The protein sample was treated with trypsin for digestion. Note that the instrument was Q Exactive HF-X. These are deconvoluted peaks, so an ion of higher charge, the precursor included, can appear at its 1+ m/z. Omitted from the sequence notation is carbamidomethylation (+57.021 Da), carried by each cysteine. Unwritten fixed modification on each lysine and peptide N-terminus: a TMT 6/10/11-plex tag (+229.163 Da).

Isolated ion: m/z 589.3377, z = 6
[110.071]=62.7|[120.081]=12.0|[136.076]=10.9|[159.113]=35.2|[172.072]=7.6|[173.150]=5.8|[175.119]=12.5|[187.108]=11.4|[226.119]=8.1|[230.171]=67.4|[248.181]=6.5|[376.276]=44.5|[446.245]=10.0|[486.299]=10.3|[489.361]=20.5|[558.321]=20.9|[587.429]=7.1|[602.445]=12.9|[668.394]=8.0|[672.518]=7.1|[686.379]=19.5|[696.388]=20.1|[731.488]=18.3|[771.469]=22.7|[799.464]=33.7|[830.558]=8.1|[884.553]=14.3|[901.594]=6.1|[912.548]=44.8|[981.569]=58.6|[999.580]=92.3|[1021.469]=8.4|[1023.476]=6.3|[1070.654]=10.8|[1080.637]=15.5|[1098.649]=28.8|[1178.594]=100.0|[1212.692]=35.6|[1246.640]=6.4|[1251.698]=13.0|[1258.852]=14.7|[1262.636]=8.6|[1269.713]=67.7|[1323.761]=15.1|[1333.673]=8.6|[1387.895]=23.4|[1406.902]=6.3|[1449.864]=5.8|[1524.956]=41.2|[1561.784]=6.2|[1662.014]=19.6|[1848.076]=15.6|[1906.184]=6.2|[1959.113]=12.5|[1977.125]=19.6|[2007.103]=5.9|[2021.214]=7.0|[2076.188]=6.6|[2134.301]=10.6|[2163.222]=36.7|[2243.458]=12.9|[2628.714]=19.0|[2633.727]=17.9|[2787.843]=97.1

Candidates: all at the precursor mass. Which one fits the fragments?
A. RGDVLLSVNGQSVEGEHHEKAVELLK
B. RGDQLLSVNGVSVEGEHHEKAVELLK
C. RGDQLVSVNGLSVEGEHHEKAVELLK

(B)

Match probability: 99%
Assignments:
- 110.07: imm. H
- 159.11: int SV-28
- 172.07: int NG
- 187.11: int SV
- 230.17: cleaved tag
- 376.28: y1
- 489.36: y2
- 558.32: b3
- 602.45: y3
- 686.38: b4
- 731.49: y4
- 771.47: a5
- 799.46: b5
- 830.56: y5
- 884.55: a6
- 901.59: y6
- 912.55: b6
- 981.57: b7-18
- 999.58: b7
- 1070.65: a8
- 1080.64: b8-18
- 1098.65: b8
- 1212.69: b9
- 1251.70: b10-18
- 1258.85: y7
- 1269.71: b10
- 1387.90: y8
- 1524.96: y9
- 1662.01: y10
- 1848.08: y12
- 1959.11: y13-18
- 1977.13: y13
- 2076.19: y14
- 2163.22: y15